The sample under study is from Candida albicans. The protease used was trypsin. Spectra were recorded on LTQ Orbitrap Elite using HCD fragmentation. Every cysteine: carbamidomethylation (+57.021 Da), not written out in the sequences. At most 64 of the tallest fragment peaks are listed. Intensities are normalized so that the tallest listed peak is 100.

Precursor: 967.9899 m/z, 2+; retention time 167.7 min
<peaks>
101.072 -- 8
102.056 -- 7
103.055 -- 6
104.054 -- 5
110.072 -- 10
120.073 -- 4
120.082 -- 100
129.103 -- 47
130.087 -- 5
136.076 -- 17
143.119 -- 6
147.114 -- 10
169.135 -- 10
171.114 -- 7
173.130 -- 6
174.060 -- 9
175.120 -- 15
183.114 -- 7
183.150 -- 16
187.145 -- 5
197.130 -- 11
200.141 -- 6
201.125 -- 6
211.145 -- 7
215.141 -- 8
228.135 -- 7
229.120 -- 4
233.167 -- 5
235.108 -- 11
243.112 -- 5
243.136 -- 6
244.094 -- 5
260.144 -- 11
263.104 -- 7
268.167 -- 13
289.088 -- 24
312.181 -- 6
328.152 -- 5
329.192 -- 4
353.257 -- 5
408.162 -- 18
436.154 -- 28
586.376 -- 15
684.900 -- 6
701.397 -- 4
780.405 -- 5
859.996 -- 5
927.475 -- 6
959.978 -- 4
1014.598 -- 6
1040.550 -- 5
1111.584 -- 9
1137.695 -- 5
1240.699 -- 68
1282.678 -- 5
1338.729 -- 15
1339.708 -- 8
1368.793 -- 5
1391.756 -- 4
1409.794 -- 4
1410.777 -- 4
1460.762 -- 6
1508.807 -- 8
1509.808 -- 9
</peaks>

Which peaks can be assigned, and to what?
mz,ion
175.12,y1 +R
586.38,y5
701.40,y6 +D
1014.60,y9 +TVL
1240.70,y11 +PE
1368.79,y12 +K
684.90,y12^2
174.06,b1 +[Acetyl]-M
289.09,b2 +D
436.15,b3 +F
408.16,a3
173.13,internal TV-CO
183.11,internal TV-H2O
200.14,internal NI-CO
201.13,internal TV
228.14,internal NI
229.12,internal LD
235.11,internal DF-CO
260.14,internal MK
263.10,internal DF
328.15,internal PET
102.06,immonium E
104.05,immonium M
120.08,immonium F

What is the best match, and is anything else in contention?
1. [Acetyl]-MDFMKPETVLDLANIR (confidence 99%)

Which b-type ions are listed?
b1, b2 and b3.

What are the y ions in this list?
y1, y5, y6, y9, y11 and y12.

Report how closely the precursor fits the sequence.
m/z calculated: 967.9894. Resulting error: +0.6 ppm.